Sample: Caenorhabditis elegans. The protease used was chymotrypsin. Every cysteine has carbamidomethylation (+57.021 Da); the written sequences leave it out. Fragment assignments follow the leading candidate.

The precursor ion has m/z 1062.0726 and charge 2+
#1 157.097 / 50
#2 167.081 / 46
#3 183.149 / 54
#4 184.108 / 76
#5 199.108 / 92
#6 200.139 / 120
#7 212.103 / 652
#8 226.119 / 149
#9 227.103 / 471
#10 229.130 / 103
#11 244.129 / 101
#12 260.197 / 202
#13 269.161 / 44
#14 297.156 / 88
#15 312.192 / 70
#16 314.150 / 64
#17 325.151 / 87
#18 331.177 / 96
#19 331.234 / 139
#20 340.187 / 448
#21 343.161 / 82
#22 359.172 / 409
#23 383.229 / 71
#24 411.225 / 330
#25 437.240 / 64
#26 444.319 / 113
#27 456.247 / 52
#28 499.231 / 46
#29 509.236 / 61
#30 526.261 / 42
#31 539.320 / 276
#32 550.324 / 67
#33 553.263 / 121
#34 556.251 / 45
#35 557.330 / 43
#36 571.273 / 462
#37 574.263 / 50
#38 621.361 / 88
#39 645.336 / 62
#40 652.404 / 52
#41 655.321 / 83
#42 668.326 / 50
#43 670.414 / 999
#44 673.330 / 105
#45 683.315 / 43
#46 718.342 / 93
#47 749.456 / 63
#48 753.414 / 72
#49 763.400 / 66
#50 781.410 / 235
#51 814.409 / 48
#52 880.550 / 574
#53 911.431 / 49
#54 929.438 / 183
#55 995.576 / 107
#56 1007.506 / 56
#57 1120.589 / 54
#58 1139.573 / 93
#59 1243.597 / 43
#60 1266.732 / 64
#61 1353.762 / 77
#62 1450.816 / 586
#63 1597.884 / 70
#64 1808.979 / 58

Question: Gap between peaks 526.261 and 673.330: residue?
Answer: The spacing of 147.069 matches phenylalanine (F), whose residue mass is 147.068.

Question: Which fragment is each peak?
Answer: y2 +KL at 260.197; y3 +A at 331.234; y4 +I at 444.319; y6 +PE at 670.414; y8 +PI at 880.550; y9 +D at 995.576; y12 +GTI at 1266.732; y13 +S at 1353.762; y14 +P at 1450.816; y15 +F at 1597.884; y17 +PN at 1808.979; b2 +VG at 157.097; b3 +S at 244.129; b6 +APN at 526.261; b7 +F at 673.330; b13 at 1243.597; y6-18 at 652.404; b3-18 at 226.119; b4-18 at 297.156; b6-17 at 509.236; b7-18 at 655.321; a7 at 645.336; internal IPE at 340.187; internal PSGT at 343.161; internal PNF at 359.172; internal PEIA at 411.225; internal PIPE at 437.240; internal PSGTI at 456.247; internal PEIAK at 539.320; internal PIPEI at 550.324; internal PSGTID at 571.273; internal PIPEIA at 621.361

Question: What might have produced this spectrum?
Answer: VGSAPNFPSGTIDPIPEIAKL (confident, 99%)

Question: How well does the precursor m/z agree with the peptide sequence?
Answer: That is an error of -0.2 ppm, since the calculated m/z is 1062.0728.